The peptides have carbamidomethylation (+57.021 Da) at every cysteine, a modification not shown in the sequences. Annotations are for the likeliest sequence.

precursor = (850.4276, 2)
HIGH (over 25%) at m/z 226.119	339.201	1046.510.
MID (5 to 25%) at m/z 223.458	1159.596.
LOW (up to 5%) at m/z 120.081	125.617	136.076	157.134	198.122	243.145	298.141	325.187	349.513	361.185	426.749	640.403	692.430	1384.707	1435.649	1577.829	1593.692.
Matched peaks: 198.122 [internal PQ-28]; 226.119 [internal PQ]; 298.141 [b3-18]; 339.201 [internal LPQ]; 361.185 [y3]; 1046.510 [y9]; 1159.596 [y10]; 1384.707 [y12]
Sequences that fit:
1. DSLPQLPWSAMLGER - highly likely, 90%
Elemental formula: C75H118N20O23S
Monoisotopic mass: 1698.8399 Da
Precursor error: +0.4 ppm
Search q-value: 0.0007
Residues the ladder does not order: D1-L3, P4-Q5, P7-L12, G13-R15

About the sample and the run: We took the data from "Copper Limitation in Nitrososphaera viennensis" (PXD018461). The material is from Nitrososphaera viennensis EN76. Sample conditions: strain: EN76; material: cells; treatment: copper limitation (TETA chelator); time: 13 days; extract: TRIzol protein extract. Proteins were cut into peptides with trypsin. Instrument | Q Exactive Plus. Fragment m/z values are singly charged equivalents where a charge could be assigned, and as recorded otherwise.